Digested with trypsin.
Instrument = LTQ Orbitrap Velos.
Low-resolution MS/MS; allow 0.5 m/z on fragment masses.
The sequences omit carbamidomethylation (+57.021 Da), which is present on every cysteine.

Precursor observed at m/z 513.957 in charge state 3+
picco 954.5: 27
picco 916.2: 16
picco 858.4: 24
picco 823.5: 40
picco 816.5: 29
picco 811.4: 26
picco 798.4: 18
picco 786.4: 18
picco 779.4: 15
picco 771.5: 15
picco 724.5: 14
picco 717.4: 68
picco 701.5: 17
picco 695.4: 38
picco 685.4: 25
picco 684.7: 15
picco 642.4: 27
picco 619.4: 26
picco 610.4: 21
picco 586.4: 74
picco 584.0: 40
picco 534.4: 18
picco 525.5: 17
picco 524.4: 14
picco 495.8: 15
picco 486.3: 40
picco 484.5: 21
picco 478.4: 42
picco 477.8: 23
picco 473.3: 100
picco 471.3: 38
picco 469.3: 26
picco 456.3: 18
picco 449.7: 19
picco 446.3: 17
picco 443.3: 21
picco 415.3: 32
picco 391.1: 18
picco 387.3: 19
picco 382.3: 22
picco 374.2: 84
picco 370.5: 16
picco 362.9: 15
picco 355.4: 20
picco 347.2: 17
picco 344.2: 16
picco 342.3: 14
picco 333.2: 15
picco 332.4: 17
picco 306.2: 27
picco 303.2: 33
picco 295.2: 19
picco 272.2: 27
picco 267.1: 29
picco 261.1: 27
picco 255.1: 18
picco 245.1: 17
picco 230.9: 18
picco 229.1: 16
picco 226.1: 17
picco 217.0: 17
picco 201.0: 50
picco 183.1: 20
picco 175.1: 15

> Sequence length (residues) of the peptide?
Its length is 13 residues.

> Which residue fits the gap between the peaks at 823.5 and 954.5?
The observed gap, 131.0, agrees with the residue mass of methionine (M), 131.0.

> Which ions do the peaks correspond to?
175.1 y1, 303.2 y2, 306.2 b5^2+, 362.9 b6^2+, 374.2 y3, 391.1 b3, 473.3 y4, 477.8 b8^2+, 534.4 b9^2+, 584.0 b10^2+, 586.4 y5, 619.4 b11^2+, 717.4 y6, 724.5 b6, 816.5 y7, 823.5 b7, 954.5 b8

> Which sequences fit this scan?
RHPGYLVMLVAQR
Confidence: 90%

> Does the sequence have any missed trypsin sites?
Missed sites: 1, after R1.

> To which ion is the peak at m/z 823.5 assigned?
Ion b7 is the peak at m/z 823.5: the first 7 residues (RHPGYLV), charge 1+.

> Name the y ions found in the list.
y1, y2, y3, y4, y5, y6 and y7.